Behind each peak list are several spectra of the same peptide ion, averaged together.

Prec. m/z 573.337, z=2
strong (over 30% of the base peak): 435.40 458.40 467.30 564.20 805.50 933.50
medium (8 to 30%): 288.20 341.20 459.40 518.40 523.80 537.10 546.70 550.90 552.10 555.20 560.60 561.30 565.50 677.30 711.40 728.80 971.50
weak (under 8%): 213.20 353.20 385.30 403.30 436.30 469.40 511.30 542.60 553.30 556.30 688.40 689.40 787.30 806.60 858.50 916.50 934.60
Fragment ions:
y7-18(2+)	458.40
y3	435.40
y6	805.50
y7(2+)	467.30
y7	933.50
y5	677.30
b6	711.40
y8(2+)	523.80
b8	971.50
b3	341.20
y2	288.20
b7	858.50
y7 iso1	934.60
b2	213.20
y6 iso1	806.60
y6(2+)	403.30
b4	469.40
y3 iso1	436.30
y7-17	916.50
Best hit: VLQQLEFLR (confidence 99%)
Mods: none
Elemental formula: C53H88N14O14
Intensity explained: 55%
Bonds covered: 7 of 8
Species: Schizosaccharomyces pombe

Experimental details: The sample material stems from Schizosaccharomyces pombe. For these spectra the fragmentation method was CID. Expect fragment mass errors of up to 0.5 m/z.